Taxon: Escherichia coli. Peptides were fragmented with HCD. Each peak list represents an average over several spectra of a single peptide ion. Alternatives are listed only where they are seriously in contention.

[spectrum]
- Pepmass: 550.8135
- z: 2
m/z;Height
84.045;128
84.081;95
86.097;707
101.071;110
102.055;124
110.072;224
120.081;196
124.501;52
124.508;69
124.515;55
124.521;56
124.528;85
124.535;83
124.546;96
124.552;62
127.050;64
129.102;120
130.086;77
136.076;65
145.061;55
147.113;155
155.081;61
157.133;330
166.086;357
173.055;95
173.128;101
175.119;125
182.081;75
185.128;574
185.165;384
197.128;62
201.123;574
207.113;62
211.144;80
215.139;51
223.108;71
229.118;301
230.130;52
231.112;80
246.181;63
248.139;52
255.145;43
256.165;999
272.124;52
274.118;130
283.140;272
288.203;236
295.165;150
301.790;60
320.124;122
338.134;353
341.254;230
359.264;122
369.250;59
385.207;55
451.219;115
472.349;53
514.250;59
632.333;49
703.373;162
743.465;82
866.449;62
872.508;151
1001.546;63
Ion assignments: 147.11 = y1 +K, 246.18 = y2 +V, 359.26 = y3 +L, 472.35 = y4 +I, 743.47 = y7 +GDV, 872.51 = y8 +E, 1001.55 = y9 +E, 229.12 = b2 +VE, 129.10 = y1-H2O, 130.09 = y1-NH3, 341.25 = y3-H2O, 201.12 = a2, 272.12 = internal GDV, 385.21 = internal GDVI, 84.05 = Imm-E-H2O, 84.08 = Imm-K-NH3, 86.10 = Imm-L/I, 102.06 = Imm-E
Best match: VEEGDVILVK
Confidence: 99%
Next best: none close
PTMs: none
Chemical formula: C49H85N11O17
Monoisotopic mass: 1099.6125 Da
Residues the ladder does not order: G4-V6